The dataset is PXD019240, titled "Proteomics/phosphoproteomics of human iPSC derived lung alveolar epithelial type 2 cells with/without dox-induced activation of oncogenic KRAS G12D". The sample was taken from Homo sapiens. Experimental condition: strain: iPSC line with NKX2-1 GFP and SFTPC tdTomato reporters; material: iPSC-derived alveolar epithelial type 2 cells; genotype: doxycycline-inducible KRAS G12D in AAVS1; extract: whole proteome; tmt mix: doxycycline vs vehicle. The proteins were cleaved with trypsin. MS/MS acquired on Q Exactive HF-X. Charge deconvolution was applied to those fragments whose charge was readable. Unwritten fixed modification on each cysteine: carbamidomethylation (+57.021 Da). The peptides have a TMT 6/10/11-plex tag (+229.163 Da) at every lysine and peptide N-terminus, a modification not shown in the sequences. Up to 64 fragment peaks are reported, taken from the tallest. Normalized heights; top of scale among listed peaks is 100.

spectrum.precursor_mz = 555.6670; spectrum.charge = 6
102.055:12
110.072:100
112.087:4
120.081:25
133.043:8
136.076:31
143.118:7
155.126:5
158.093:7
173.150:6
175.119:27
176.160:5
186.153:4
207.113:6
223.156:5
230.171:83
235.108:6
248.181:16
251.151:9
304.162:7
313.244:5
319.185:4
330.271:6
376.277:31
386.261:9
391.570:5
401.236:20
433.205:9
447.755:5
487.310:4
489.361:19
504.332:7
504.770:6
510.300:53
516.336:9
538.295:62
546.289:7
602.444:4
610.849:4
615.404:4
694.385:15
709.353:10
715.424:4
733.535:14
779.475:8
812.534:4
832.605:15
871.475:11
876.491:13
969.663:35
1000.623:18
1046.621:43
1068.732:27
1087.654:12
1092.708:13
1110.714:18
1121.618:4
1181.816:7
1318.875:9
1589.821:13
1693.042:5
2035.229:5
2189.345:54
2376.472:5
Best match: NGHVGISFVPKETGEHLVHVKK - 99%
Elemental formula: C141[13C]16H254N36[15N]4O38 | Precursor mass error: -0.2 ppm | Backbone bonds with an ion: 13 of 21 | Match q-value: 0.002 | From protein: Filamin-A (FLNA, P21333) | Taxon: Homo sapiens | Order taken from the database: N1-G2, I6-S7, F8-V9, P10-E15
Identified fragments: 376.277 (y1+ +K); 733.535 (y2+ +K); 832.605 (y3+ +V); 969.663 (y4+ +H); 1068.732 (y5+ +V); 1181.816 (y6+ +L); 1318.875 (y7+ +H); 2189.345 (y13+); 401.236 (b2+ +NG); 538.295 (b3+ +H); 319.185 (b4++ +V); 694.385 (b5+ +G); 447.755 (b7++ +IS); 876.491 (b7-H2O+); 510.300 (a3+); 207.113 (internal SF-CO); 223.156 (internal HL-CO); 235.108 (internal SF); 251.151 (internal HL); 487.310 (internal KE); 871.475 (internal PKETGE); 102.055 (Imm-E); 110.072 (Imm-H); 120.081 (Imm-F); 230.171 (cleaved tag)